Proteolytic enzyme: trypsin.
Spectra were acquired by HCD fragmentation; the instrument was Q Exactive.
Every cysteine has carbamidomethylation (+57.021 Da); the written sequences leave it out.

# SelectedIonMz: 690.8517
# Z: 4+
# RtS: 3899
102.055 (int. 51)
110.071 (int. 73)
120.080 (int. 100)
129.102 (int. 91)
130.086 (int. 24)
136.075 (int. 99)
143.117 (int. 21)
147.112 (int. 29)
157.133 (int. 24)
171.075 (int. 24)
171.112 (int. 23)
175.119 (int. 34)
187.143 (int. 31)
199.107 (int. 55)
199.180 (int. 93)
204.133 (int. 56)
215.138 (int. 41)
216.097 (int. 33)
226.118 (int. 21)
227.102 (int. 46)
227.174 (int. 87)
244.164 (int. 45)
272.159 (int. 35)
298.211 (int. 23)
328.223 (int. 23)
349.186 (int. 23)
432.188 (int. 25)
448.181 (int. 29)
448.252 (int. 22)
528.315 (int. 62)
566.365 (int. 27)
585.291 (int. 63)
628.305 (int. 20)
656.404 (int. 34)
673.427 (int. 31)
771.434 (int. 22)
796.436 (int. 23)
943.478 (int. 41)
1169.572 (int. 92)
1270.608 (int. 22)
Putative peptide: [Acetyl]-QGYGLTETTSAILITPEGDDKPGAVGK
Estimated confidence: uncertain
Peak annotations: immonium E 102.055 | y1-H2O 129.102 | y1-NH3 130.086 | immonium Y 136.075 | y1 147.112 | b1 171.075 | y2 204.133 | int(PGA) 226.118 | int(GLT) 272.159 | int(AIL) 298.211 | int(LIT) 328.223 | b4 448.181 | y6 528.315 | y12++ 585.291 | y7 656.404 | y8 771.434 | y16-H2O++ 796.436 | y10 943.478 | y12 1169.572 | y13 1270.608